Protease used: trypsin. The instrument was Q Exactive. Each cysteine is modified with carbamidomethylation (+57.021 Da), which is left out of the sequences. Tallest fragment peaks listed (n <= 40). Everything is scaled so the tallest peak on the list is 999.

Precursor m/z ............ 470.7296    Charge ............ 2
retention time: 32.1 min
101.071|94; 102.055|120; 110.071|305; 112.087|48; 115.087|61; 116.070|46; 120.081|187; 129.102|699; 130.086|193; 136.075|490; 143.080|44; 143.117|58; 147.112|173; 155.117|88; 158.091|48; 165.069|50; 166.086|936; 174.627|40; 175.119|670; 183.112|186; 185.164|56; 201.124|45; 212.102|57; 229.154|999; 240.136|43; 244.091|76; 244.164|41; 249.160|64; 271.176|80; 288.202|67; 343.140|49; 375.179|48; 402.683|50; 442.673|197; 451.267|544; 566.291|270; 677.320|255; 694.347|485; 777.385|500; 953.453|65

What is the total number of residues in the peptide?
It contains 7 residues.

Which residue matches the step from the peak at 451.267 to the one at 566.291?
The step is 115.024; aspartate (D) has residue mass 115.027 and matches it.

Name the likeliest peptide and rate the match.
VM(+15.99)QDYLR - near certain

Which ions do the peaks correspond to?
imm(Q) = 101.071 | imm(R-17) = 112.087 | imm(Y) = 136.075 | y1-17 = 158.091 | y1 = 175.119 | b2-64 = 183.112 | y2-17 = 271.176 | y2 = 288.202 | y3 = 451.267 | y4 = 566.291 | y5-17 = 677.320 | y5 = 694.347 | y6-64 = 777.385

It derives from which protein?
Hemerythrin-like domain-containing protein (HMPREF9195_01117, A0AA87NMS1, Treponema medium), residues 12 to 18.